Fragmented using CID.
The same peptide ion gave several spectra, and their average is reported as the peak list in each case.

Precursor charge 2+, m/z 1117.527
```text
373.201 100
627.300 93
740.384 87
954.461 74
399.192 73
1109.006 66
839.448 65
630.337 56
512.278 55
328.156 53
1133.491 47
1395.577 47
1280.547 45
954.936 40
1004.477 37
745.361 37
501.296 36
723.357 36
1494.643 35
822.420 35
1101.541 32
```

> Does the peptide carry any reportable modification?
No, nothing to report.

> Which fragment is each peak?
373.201  y3
501.296  y4
630.337  y5
745.361  y6
1133.491  y10
1280.547  y11
1395.577  y12
1494.643  y13
328.156  b3
399.192  b4
512.278  b5
627.300  b6
740.384  b7
839.448  b8
1101.541  b10
723.357  b7-NH3
822.420  b8-NH3
1109.006  parent-NH3++

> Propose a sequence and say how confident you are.
1. NNVALDIVDFGESDDEKPEK 99%

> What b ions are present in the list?
b3, b4, b5, b6, b7, b8 and b10.